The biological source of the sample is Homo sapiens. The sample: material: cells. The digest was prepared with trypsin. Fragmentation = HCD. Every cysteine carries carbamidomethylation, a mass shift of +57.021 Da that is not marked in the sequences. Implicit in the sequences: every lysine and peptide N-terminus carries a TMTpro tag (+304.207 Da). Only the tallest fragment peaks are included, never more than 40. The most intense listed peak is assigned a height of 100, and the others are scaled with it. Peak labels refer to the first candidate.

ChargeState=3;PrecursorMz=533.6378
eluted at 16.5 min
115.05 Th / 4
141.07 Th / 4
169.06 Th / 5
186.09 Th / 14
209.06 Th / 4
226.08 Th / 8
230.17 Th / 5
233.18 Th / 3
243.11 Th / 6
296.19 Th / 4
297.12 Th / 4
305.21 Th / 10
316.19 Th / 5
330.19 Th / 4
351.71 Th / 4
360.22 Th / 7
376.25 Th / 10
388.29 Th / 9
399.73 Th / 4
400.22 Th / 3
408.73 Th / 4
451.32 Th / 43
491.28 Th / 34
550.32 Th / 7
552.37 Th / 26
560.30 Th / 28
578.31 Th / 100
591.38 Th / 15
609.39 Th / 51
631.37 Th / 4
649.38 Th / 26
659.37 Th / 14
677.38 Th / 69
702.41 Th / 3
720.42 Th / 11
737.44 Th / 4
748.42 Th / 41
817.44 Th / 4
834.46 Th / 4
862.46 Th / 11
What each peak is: 451.32 (y1) | 552.37 (y2) | 609.39 (y3) | 737.44 (y4) | 376.25 (b1) | 491.28 (b2) | 578.31 (b3) | 677.38 (b4) | 748.42 (b5) | 862.46 (b6) | 591.38 (y3-H2O) | 296.19 (y3-H2O²⁺) | 720.42 (y4-NH3) | 360.22 (y4-H2O²⁺) | 834.46 (y5-NH3) | 560.30 (b3-H2O) | 659.37 (b4-H2O) | 550.32 (a3) | 649.38 (a4) | 186.09 (int. AN) | 243.11 (int. NQ) | 305.21 (cleaved tag)
Top hit: ADSVANQGTK [confident, 99%]
Calculated mass: 1597.8921 Da
Error: -0.3 ppm
Backbone bonds with an ion: 9 of 9
Source protein: Ribosome-binding protein 1 (RRBP1, Q9P2E9)
Location: 550-559